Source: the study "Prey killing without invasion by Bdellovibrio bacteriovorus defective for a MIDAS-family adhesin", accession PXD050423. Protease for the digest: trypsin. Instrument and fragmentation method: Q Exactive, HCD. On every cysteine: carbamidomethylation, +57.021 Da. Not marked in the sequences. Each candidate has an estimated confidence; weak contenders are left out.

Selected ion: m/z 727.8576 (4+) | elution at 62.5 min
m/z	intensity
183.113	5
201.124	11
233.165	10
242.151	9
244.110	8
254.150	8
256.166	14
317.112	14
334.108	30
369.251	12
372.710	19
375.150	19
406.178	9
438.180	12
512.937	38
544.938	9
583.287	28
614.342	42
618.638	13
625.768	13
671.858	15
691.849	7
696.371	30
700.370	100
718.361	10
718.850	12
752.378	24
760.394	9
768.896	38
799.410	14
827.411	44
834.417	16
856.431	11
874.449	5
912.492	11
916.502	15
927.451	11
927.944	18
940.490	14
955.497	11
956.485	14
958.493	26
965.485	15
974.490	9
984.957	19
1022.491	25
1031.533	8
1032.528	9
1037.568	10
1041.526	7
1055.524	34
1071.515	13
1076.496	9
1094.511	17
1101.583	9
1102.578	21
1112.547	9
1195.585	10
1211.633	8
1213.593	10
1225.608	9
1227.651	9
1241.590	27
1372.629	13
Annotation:
372.710  y6++
614.342  y11++
671.858  y12++ +D
700.370  y13++ +G
768.896  y14++ +H
512.937  y14+++
834.417  y15++ +M
927.451  y17++ +GE
618.638  y17+++
984.957  y18++ +D
583.287  b5
696.371  b6 +L
827.411  b7 +M
940.490  b8 +I
1055.524  b9 +D
1112.547  b10 +G
1241.590  b11 +E
1372.629  b12 +M
856.431  y7-NH3
955.497  y8-NH3
691.849  y13-NH3++
760.394  y14-NH3++
799.410  a7
1213.593  a11
256.166  int AAL
Interpretation: ERAPELMIDGEMHGDAALVEAIRNDR
Confidence in the match: high
Modified residues: none | Molecular formula: C120H198N38O42S2 | Precursor mass error: +1.6 ppm | Matched intensity: 54% | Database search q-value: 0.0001